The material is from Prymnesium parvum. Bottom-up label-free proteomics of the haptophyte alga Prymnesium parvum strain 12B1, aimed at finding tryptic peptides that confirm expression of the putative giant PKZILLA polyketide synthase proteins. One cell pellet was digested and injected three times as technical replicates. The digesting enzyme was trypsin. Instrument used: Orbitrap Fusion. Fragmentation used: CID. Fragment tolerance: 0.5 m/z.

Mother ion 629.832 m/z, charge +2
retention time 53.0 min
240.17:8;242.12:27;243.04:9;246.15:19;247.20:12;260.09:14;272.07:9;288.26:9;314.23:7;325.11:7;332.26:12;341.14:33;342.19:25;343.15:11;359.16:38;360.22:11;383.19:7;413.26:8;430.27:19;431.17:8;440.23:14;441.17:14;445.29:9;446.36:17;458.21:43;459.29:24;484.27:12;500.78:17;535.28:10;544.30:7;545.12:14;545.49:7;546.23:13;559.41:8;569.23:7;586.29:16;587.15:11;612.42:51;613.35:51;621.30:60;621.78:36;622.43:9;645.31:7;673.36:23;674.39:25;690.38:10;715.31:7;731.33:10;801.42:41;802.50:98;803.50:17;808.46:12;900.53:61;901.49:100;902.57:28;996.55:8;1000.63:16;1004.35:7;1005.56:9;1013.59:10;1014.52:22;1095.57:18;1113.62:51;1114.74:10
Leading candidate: DGSVVQQDALVK
Probability correct: 99%
Chemical formula: C53H91N15O20
Theoretical neutral mass: 1257.6565 Da
Backbone bonds with an ion: 8 of 11
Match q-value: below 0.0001
Protein match: Uncharacterized protein (AB1Y20_004801, A0AB34IXJ8)
Position in protein: 311-322
Organism: Prymnesium parvum
Precursor neutral mass: 1257.649 Da
Residues the ladder does not order: D1-G2, A9-L10, V11-K12
Marked peaks:
- b3-H2O, 242.12
- y2, 246.15
- b3, 260.09
- b4-H2O or y3-H2O, 341.14
- b4 or y3, 359.16
- y4-NH3, 413.26
- y4, 430.27
- b5-H2O, 440.23
- b5, 458.21
- y10++, 544.30
- y5, 545.49
- b6-NH3, 569.23
- b6, 586.29
- precursor-H2O++, 621.30
- precursor-NH3++, 621.78
- y6, 673.36
- y7, 801.42
- y8, 900.53
- b10, 1013.59
- b11-NH3, 1095.57